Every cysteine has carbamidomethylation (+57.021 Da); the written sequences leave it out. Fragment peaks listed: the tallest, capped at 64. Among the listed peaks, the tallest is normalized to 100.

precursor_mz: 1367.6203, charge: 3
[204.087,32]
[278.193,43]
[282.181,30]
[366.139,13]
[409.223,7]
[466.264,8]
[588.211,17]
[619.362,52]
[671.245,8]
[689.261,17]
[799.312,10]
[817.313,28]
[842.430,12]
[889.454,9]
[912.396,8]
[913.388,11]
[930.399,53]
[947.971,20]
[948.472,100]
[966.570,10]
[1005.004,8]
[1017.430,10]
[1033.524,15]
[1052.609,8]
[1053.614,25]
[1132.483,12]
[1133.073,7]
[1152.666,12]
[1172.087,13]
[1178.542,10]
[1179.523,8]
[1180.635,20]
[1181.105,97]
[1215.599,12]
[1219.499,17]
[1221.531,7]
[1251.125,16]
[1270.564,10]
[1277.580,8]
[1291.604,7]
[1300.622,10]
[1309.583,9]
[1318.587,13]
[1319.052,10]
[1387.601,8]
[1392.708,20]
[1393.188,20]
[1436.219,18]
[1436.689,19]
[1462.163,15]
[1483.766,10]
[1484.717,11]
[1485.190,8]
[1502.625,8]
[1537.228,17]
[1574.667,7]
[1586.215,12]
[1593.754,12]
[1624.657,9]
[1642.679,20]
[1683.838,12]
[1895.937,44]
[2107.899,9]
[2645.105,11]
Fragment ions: {"948.472": "y17^2+", "1181.105": "y22^2+", "930.399": "b8", "619.362": "y5", "1895.937": "y17", "817.313": "b7", "1053.614": "y9", "1642.679": "b16-98", "1392.708": "y27-98^2+", "1436.219": "y28-98^2+", "689.261": "b6", "1219.499": "b11", "1537.228": "y30-98^2+", "588.211": "b5", "1251.125": "y24-98^2+", "1033.524": "y19^2+", "1172.087": "y22-18^2+", "842.430": "y15^2+", "1215.599": "y23-98^2+", "1683.838": "y15", "1593.754": "y31-98^2+", "1152.666": "y10", "1586.215": "y30^2+", "913.388": "b8-17", "966.570": "y8", "799.312": "b7-18", "1483.766": "y13", "1017.430": "b9", "2107.899": "b21-98", "1502.625": "b14", "912.396": "b8-18", "466.264": "int PPTGL", "671.245": "b6-18", "1005.004": "y18^2+", "1387.601": "b13", "1485.190": "y28^2+", "1291.604": "y24-17^2+", "409.223": "y3"}
Proposed peptides:
1. DPSCQTQISDSPADAS[+79.9663]PPTGLPDAEDSEVSSQK[+4.0251]PIEEK[+4.0251] | 0.98
Formula: C165H255[2H]8N44O73PS
Calculated monoisotopic mass: 4099.8181 Da
Mass error: +5.1 ppm
Backbone bonds with an ion: 20 of 37
Protein's organism: Homo sapiens
Measured neutral mass: 4099.839 Da

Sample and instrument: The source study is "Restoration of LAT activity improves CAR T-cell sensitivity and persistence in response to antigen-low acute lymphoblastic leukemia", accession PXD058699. Species of origin: Homo sapiens. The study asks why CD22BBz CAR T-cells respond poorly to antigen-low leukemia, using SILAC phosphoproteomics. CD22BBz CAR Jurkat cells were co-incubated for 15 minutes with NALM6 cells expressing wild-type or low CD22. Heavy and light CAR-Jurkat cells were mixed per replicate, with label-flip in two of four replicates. The peptides come from proteins digested with trypsin. Setup: Q Exactive HF-X, HCD.